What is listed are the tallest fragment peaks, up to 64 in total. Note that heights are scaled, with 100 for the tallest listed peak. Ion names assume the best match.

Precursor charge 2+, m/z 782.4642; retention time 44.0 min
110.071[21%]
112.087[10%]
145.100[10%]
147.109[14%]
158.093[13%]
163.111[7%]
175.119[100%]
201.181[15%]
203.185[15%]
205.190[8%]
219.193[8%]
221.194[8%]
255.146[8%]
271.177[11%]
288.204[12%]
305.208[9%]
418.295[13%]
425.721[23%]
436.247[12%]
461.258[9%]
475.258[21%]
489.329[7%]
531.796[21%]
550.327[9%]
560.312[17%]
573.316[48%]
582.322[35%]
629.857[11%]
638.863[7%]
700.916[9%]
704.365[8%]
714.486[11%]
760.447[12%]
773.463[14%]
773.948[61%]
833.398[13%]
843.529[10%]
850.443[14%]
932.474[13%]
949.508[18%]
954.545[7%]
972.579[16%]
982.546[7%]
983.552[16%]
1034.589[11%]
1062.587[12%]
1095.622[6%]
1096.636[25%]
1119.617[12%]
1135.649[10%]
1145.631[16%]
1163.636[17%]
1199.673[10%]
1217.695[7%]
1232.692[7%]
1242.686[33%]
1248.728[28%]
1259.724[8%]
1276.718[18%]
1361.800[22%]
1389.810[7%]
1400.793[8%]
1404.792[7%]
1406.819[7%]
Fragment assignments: 175.119 (y1), 288.204 (y2), 714.486 (y6), 843.529 (y7), 972.579 (y8), 436.247 (b1), 850.443 (b4), 949.508 (b5), 475.258 (b5²⁺), 1062.587 (b6), 531.796 (b6²⁺), 1163.636 (b7), 582.322 (b7²⁺), 1276.718 (b8), 638.863 (b8²⁺), 1389.810 (b9), 158.093 (y1-NH3), 271.177 (y2-NH3), 954.545 (y8-H2O), 704.365 (b3-NH3), 833.398 (b4-NH3), 932.474 (b5-NH3), 1145.631 (b7-H2O), 573.316 (b7-H2O²⁺), 629.857 (b8-H2O²⁺), 1034.589 (a6), 1135.649 (a7), 1248.728 (a8), 773.463 (prec-H2O²⁺), 773.948 (prec-NH3²⁺), 112.087 (R-NH3 immonium)
Putative peptide: (itraq8)-MREEVITLIR
Posterior probability: 0.99
Formula: C61[13C]7H122N19[15N]O19S; Precursor error: +1.1 ppm; Explained intensity: 60%; Cleavages seen: 9 of 9; Order not fixed by the main ion series: none

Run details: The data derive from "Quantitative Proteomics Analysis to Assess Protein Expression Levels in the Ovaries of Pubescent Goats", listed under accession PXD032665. Organism(s): Capra hircus. Recorded for this sample: strain: Anhui white goat; material: ovary; itraq mix: prepubertal and pubertal ovaries. Digested with trypsin. Recorded on Q Exactive HF.